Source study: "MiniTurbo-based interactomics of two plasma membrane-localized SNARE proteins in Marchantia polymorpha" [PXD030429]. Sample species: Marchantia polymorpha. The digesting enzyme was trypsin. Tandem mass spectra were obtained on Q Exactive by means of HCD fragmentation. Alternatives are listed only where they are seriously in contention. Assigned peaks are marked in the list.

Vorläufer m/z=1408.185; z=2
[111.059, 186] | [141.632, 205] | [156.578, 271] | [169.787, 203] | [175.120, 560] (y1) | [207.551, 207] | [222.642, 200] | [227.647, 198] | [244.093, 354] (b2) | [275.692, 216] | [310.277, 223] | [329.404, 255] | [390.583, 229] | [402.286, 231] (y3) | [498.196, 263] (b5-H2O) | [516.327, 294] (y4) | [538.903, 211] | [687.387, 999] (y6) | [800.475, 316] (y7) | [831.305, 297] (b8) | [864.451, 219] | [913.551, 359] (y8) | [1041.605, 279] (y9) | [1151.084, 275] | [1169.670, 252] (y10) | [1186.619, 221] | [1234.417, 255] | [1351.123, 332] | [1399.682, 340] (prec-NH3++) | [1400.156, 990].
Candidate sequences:
1. DQNSAGEEINVTC[Carbamidomethyl]EVQQLLGNNKVR: good
Theoretical neutral mass: 2814.3566 Da
Bond coverage: 10 of 24
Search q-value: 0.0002
Protein's organism: Marchantia polymorpha